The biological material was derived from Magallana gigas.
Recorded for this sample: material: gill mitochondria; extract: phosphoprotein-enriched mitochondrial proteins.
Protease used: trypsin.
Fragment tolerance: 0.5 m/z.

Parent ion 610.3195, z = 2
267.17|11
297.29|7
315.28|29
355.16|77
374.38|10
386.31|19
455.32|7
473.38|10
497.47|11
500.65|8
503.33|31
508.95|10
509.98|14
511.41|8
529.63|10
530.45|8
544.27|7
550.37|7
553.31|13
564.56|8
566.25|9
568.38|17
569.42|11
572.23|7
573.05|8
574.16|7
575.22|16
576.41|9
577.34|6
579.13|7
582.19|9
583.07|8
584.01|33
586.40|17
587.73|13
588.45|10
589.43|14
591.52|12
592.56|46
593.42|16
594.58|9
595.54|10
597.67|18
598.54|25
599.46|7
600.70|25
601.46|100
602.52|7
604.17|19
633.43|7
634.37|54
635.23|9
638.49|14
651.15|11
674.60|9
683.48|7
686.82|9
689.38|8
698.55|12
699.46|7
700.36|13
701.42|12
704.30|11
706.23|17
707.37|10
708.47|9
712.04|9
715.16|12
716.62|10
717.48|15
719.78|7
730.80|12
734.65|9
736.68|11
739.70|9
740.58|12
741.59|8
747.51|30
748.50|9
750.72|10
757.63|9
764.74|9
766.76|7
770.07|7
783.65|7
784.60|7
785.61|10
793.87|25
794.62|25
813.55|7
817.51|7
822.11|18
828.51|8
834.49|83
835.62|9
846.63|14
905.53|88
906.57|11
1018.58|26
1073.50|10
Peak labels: b3-H2O+ = 297.29 | b3+ = 315.28 | y3+ or y6++ = 374.38 | b4+ = 386.31 | b5-H2O+ = 455.32 | b5+ = 473.38 | y4+ = 503.33 | y9++ = 509.98 | y10++ = 553.31 | b6-H2O+ = 568.38 | b6+ = 586.40 | precursor-H2O++ = 601.46 | y5+ = 634.37 | y5+ isotope = 635.23 | a7+ = 689.38 | b7-NH3+ = 700.36 | b7+ = 717.48 | y6+ = 747.51 | y6+ isotope = 748.50 | y7-NH3+ = 817.51 | b8-H2O+ = 828.51 | y7+ = 834.49 | y7+ isotope = 835.62 | y8+ = 905.53 | y8+ isotope = 906.57 | y9+ = 1018.58 | b10+ = 1073.50
ID: NSLASLMENLK
Est. probability: 0.99
Modifications: none | Matched intensity: 42% | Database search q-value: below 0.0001 | Order taken from the database: E8-L10